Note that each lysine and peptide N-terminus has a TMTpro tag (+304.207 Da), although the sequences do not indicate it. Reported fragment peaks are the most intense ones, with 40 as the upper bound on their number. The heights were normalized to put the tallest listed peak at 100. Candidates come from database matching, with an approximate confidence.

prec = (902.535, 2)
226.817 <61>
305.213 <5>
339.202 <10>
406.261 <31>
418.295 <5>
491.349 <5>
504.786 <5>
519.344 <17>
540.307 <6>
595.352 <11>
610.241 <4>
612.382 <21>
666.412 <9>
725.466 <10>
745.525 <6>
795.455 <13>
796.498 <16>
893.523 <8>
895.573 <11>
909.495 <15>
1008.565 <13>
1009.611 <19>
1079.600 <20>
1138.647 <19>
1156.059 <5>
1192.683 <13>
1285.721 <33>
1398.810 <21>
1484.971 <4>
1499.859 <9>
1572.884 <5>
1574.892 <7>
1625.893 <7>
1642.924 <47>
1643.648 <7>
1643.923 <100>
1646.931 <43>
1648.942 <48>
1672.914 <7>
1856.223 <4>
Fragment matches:
y5	612.382
y6	725.466
y7	796.498
y8	895.573
y9	1009.611
y10	1138.647
y11	1285.721
y12	1398.810
b1	406.261
b2	519.344
b3	666.412
b4	795.455
b5	909.495
b6	1008.565
b7	1079.600
b8	1192.683
y5-NH3	595.352
a2	491.349
prec-H2O++	893.523
internal-PLQ	339.202
tag ion	305.213
Call: TIFENVALPLQVR
Reliability: 99%
Mods: only the fixed ones
Chemical formula: C77[13C]7H139N19[15N]2O22
Theoretical neutral mass: 1803.0579 Da
Share of listed intensity explained: 46%
Backbone bonds with an ion: 8 of 12
Protein: Cell division ATP-binding protein FtsE (ftsE, Q6MRC3)
Residues: 95-107
Taxon: Bdellovibrio bacteriovorus
Measured neutral mass: 1803.055 Da
Order not fixed by the main ion series: P9-R13

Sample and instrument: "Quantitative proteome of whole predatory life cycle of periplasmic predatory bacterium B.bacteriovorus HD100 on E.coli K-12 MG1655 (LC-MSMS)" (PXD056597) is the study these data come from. The sample is from Bdellovibrio bacteriovorus HD100. Sample details: strain: HD100 and K-12 MG1655; material: cell pellet; genotype: wild type; medium: Ca/HEPES buffer. Proteins were digested with trypsin. Instrument = Orbitrap Fusion Lumos.